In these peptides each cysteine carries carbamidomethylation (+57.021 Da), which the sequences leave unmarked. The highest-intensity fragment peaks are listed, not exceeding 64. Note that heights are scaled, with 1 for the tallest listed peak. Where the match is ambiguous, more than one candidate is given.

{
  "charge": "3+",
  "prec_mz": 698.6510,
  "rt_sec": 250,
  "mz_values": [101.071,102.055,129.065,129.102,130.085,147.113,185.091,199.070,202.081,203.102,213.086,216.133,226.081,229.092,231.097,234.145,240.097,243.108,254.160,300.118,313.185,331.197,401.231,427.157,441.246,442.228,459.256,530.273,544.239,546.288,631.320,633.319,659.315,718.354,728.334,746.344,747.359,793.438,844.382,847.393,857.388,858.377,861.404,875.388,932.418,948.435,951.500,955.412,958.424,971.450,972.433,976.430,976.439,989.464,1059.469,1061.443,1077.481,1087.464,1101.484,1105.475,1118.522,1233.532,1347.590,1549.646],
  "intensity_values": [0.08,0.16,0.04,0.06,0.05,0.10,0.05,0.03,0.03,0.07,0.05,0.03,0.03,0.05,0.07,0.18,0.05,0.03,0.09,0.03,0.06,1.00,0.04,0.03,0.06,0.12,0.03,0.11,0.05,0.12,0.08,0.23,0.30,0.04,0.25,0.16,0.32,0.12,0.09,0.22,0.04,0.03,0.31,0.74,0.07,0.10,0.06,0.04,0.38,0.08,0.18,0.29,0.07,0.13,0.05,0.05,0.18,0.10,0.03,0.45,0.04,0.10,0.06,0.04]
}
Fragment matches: {"147.11": "y1", "234.15": "y2", "331.20": "y3", "459.26": "y4", "546.29": "y5", "633.32": "y6", "747.36": "y7", "861.40": "y8", "989.46": "y9", "254.16": "b2", "401.23": "b3", "530.27": "b4", "659.32": "b5", "746.34": "b6", "875.39": "b7", "976.44": "b8", "1105.48": "b9", "1233.53": "b10", "1347.59": "b11", "129.10": "y1-H2O", "130.09": "y1-NH3", "216.13": "y2-H2O", "313.19": "y3-H2O", "441.25": "y4-H2O", "442.23": "y4-NH3", "844.38": "y8-NH3", "971.45": "y9-H2O", "972.43": "y9-NH3", "1101.48": "y10-NH3", "728.33": "b6-H2O", "857.39": "b7-H2O", "958.42": "b8-H2O", "1087.46": "b9-H2O", "544.24": "b9-H2O++", "631.32": "a5", "718.35": "a6", "847.39": "a7", "948.44": "a8", "1077.48": "a9", "185.09": "internal PS", "202.08": "internal NS", "203.10": "internal ET-CO", "213.09": "internal ET-H2O", "229.09": "internal NN", "231.10": "internal ET", "243.11": "internal QN", "101.07": "imm. Q", "102.06": "imm. E"}
Likeliest peptide: RPFEESETEQNNSSQPSK
Probability correct: 0.99
Close rivals: none
PTMs: none
Formula: C85H132N26O36
Precursor error: +0.7 ppm
Cleavages seen: 16 of 17
Measured neutral mass: 2092.931 Da

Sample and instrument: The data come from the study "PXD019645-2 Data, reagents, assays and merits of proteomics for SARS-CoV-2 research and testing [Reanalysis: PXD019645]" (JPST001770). Enzyme: trypsin. MS/MS acquired on Orbitrap Fusion Lumos.